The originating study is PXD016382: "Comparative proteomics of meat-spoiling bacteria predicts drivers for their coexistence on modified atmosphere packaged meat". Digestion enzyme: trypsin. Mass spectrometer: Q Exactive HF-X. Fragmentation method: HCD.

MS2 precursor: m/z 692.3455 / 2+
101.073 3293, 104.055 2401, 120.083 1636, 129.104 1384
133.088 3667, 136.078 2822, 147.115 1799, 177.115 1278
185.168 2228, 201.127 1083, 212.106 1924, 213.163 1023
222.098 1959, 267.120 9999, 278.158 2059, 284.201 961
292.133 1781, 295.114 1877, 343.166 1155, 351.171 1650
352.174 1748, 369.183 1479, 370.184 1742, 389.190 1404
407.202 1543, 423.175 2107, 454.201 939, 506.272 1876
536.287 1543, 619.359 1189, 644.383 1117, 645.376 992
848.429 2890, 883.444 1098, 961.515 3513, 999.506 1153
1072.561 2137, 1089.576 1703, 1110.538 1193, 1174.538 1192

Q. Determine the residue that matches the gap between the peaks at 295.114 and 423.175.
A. The gap comes to 128.061. The residue that fits is glutamine (Q), residue mass 128.059.

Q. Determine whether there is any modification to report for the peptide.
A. No modification to report.

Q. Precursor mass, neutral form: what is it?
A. 1382.676 Da, found by subtracting 1.00728 from the m/z and multiplying the difference by 2.

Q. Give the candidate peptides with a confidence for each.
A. MYQLNDIVEMK (confidence 99%)

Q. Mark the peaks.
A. imm(Q) (101.073), imm(M) (104.055), y1-H2O (129.104), imm(Y) (136.078), y1 (147.115), internal IV-CO (185.168), internal IV (213.163), a2 (267.120), y2 (278.158), internal YQ (292.133), b2 (295.114), internal LND (343.166), y3-H2O (389.190), y3 (407.202), b3 (423.175), y4 (506.272), y9-H2O 2+ (536.287), y5 (619.359), y7 (848.429), y8 (961.515), y9 (1089.576)

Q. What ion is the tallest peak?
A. That peak, m/z 267.120, is a2: the first 2 residues (MY), charge 1+, minus CO.

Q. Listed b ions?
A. b2 and b3.

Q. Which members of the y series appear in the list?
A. y1, y2, y3, y4, y5, y7, y8 and y9.

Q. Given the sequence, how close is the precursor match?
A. The m/z should be 692.3360 in theory, so the error is +13.7 ppm.